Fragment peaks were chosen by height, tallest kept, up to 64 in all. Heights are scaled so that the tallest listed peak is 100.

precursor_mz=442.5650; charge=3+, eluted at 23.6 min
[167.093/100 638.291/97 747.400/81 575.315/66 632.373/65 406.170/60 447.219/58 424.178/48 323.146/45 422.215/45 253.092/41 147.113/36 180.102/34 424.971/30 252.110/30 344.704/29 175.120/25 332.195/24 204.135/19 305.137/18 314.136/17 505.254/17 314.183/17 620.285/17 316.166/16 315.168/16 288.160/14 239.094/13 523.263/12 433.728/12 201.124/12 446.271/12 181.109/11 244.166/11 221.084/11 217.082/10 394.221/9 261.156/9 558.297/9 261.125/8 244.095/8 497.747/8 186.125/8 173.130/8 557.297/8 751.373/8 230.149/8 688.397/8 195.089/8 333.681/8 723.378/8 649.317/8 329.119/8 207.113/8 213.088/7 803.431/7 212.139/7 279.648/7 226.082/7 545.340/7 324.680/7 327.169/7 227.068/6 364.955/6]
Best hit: H(cam)GAVTDIKDQGK
Assignment confidence: fair
Alternatives: (cam)-HGAVTDIKDQGK [speculative]
The doubt is over which residue is modified.
Neutral mass: 1324.673 Da
Annotation for the first candidate: 147.11 y1+ | 167.09 a1+ | 173.13 internal VT-CO | 186.13 y2-H2O+ | 201.12 internal VT | 204.14 y2+ | 217.08 internal TD | 244.10 internal DQ | 252.11 b2+ | 279.65 y5-NH3++ | 288.16 y5++ | 305.14 b3-H2O+ | 314.18 y3-H2O+ | 315.17 y3-NH3+ | 323.15 b3+ | 332.20 y3+ | 344.70 y6++ | 394.22 a4+ | 422.22 b4+ | 447.22 y4+ | 497.75 b9++ | 505.25 b5-H2O+ | 523.26 b5+ | 575.32 y5+ | 620.29 b6-H2O+ | 638.29 b6+ | 688.40 y6+ | 723.38 a7+ | 751.37 b7+ | 803.43 y7+

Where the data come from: The sample was obtained from Bombyx mori. Experimental condition: material: whole animal; time: egg, freshly laid (white); stage: egg. Proteolytic enzyme: trypsin. The peptide ions were fragmented by HCD; the mass spectrometer was Orbitrap Exploris 480.